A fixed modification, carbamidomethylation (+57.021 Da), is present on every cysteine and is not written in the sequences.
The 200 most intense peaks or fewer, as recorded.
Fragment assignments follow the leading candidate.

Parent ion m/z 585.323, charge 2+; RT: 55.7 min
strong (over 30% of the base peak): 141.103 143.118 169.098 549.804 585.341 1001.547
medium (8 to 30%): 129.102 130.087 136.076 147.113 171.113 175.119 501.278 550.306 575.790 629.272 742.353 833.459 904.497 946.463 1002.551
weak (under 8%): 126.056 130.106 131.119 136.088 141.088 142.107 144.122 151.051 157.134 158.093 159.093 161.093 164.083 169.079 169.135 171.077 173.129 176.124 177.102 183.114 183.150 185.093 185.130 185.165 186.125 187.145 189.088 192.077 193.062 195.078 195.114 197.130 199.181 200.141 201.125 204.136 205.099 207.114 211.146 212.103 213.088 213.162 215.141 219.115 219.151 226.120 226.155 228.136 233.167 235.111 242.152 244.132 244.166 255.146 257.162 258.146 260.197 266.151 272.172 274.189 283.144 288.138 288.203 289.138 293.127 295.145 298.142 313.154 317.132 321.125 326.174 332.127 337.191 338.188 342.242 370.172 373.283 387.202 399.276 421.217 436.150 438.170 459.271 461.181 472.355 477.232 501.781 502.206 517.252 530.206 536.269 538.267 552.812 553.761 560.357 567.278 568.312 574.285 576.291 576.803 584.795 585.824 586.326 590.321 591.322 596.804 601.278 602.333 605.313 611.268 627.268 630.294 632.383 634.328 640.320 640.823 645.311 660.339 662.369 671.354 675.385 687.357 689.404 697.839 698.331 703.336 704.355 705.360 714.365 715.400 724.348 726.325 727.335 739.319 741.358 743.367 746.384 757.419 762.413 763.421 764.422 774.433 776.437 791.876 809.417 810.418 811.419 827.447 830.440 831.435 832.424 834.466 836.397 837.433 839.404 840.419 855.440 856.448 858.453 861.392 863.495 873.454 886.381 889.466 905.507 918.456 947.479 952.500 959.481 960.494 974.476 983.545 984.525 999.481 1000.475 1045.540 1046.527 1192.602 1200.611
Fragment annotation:
141.103: a2
1001.547: y10
169.098: b2
549.804: y11 2+
129.102: y1-H2O
1002.551: y10 iso1
147.113: y1
501.278: y10 2+
833.459: y8
904.497: y9
550.306: y11 2+ iso1
130.087: y1-NH3
260.197: y2
266.151: b3
185.165: int VL-CO
530.206: int PAGSGC
501.781: y10 2+ iso1
226.120: int PAG
905.507: y9 iso1
373.283: y3
195.114: int PP
834.466: y8 iso1
776.437: y7
142.107: a2 iso1
538.267: b7
370.172: int PAGSG
983.545: y10-H2O
689.404: y6
313.154: int PAGS
472.355: y4
337.191: b4
632.383: y5
213.162: int VL
984.525: y10-NH3
130.106: y1-H2O iso1
317.132: int GCV
Possible sequences:
- APPAGSGCVLLK (99%)
Theoretical neutral mass: 1168.6274 Da | Explained intensity: 41% | Cleavages seen: 11 of 11 | From protein: Spondin-1 (A0A8R2ALG5) | Protein positions: 129-140 | Protein's organism: Bombyx mori | Neutral mass: 1168.631 Da | Order taken from the database: none

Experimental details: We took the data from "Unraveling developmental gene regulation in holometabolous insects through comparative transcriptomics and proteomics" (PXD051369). Sample: Bombyx mori. Recorded for this sample: material: whole animal; time: pupa, day 3 post-pupation; stage: pupa. Cleaved with trypsin. Acquisition details: instrument Orbitrap Exploris 480, fragmentation HCD.